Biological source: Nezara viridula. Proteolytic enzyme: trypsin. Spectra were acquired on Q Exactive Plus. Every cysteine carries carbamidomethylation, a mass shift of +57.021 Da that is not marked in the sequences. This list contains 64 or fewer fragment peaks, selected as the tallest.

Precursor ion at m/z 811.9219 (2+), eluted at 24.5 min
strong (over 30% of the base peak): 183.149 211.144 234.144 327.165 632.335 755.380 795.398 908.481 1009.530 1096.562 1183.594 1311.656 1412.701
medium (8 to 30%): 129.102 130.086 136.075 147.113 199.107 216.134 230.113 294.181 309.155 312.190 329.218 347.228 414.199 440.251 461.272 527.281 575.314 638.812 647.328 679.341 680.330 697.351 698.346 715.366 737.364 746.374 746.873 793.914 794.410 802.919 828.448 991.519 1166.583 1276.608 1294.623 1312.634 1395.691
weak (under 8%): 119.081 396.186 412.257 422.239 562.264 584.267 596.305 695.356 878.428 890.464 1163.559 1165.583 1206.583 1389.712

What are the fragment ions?
- y1-H2O, 129.102
- y1-NH3, 130.086
- imm(Y), 136.075
- y1, 147.113
- a2, 183.149
- int PT, 199.107
- b2, 211.144
- y2-H2O, 216.134
- int TQ, 230.113
- y2, 234.144
- b3-H2O, 294.181
- int PTQ-H2O, 309.155
- b3, 312.190
- int PTQ, 327.165
- y3-H2O, 329.218
- y3, 347.228
- a4, 412.257
- int PTQS, 414.199
- b4-H2O, 422.239
- b4, 440.251
- y4, 461.272
- b5, 527.281
- y5, 575.314
- b6-H2O, 596.305
- y6, 632.335
- y12-H2O++, 647.328
- b7-H2O, 697.351
- b7, 715.366
- y14-H2O++, 746.374
- y14-NH3++, 746.873
- y14++, 755.380
- y7, 795.398
- p-H2O++, 802.919
- b8, 828.448
- y8-H2O, 890.464
- y8, 908.481
- y9, 1009.530
- y10, 1096.562
- y11-H2O, 1165.583
- y11, 1183.594
- b12, 1276.608
- y12-NH3, 1294.623
- y12, 1311.656
- b13, 1389.712
- y13, 1412.701

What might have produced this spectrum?
* LPTQSSTLYGNNISK, secure, 99%

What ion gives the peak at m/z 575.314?
m/z 575.314 is assigned as y5, that is, the last 5 residues (NNISK), charge 1+.

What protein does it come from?
proton-translocating NAD(P)(+) transhydrogenase (NEZAVI_LOCUS11544, A0A9P0HIM6), residues 345 to 359.

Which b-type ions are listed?
b2, b3, b4, b5, b7, b8, b12 and b13.

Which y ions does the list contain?
y1, y2, y3, y4, y5, y6, y7, y8, y9, y10, y11, y12, y13 and y14.